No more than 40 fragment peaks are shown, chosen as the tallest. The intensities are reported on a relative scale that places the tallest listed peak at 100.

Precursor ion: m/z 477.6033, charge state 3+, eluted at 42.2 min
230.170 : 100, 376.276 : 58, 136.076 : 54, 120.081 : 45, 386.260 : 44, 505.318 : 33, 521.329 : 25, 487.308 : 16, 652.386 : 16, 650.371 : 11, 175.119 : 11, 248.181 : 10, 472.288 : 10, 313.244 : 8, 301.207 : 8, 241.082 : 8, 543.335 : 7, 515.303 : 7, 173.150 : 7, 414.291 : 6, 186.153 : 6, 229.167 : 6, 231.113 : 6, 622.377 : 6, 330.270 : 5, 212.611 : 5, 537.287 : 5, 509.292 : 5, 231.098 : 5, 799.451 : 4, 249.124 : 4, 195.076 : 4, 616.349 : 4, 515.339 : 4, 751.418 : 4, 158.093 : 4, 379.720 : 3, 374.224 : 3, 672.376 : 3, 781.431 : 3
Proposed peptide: YK(+229.16)EEFEK(+229.16) (confidence 99%)
Molecular formula: C61[13C]8H105N11[15N]2O19; Explained intensity: 65%; Bond coverage: 5 of 6; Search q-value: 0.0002; Source protein: LIM and SH3 domain protein 1 (Lasp1, Q61792); Protein positions: 86-92; Residues the ladder does not order: Y1-K2
Peak identities:
* 120.081 = Imm-F
* 136.076 = Imm-Y
* 230.170 = intact tag
* 376.276 = y1
* 487.308 = y2-H2O
* 505.318 = y2
* 521.329 = b2
* 616.349 = int. K(+229.16)EE
* 622.377 = a3
* 650.371 = b3
* 652.386 = y3
* 781.431 = y4

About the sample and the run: Sampled organism(s): Mus musculus. The sample: material: liver. The protein sample was treated with trypsin for digestion. Instrument of acquisition: Q Exactive HF.